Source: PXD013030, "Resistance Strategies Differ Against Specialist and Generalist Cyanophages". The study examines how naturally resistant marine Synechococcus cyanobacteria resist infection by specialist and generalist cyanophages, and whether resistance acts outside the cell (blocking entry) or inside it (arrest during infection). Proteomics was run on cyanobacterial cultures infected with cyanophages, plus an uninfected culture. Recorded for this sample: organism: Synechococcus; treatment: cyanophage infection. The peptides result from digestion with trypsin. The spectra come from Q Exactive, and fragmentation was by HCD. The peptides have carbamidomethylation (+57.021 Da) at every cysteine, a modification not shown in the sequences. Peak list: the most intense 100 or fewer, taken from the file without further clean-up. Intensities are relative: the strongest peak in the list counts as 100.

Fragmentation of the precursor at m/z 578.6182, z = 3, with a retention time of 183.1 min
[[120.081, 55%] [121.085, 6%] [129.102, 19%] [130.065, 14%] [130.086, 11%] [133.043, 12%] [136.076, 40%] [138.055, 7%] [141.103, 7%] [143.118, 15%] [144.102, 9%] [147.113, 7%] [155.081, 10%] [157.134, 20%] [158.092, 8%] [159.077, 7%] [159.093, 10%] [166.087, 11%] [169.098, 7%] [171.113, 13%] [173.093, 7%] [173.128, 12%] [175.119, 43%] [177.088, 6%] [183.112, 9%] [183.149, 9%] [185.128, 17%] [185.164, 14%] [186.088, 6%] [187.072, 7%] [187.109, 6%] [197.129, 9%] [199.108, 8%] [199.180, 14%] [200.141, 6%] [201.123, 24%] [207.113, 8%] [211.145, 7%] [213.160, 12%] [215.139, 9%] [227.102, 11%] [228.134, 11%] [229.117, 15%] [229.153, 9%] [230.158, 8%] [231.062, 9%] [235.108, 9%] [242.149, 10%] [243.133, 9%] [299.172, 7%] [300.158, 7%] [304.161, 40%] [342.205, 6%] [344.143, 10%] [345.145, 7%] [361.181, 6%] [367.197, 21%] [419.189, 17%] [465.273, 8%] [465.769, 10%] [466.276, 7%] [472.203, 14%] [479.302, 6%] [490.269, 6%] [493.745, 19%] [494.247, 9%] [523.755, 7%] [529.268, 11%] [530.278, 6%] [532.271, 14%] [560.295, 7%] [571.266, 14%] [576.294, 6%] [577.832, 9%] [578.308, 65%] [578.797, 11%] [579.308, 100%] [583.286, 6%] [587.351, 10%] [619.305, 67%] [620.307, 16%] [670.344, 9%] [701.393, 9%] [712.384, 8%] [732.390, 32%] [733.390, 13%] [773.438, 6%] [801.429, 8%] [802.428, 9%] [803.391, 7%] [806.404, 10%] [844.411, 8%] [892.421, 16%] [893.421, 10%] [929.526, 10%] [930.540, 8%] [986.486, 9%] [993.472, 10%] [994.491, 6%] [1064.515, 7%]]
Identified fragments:
175.119 → y1+
304.161 → y2+
419.189 → y3+
532.271 → y4+
619.305 → y5+
732.390 → y6+
892.421 → y7+
993.472 → y8+
1064.515 → y9+
231.062 → b2+
344.143 → b3+
472.203 → b4+
571.266 → b5+
670.344 → b6+
158.092 → y1-NH3+
523.755 → y9-H2O++
133.043 → immonium C(cam)
620.307 → y5+ isotope
733.390 → y6+ isotope
893.421 → y7+ isotope
Proposed peptide: DDIQVVATCLSLDER (prob. 60%) or DDLQVVATCLSLDER (prob. 40%)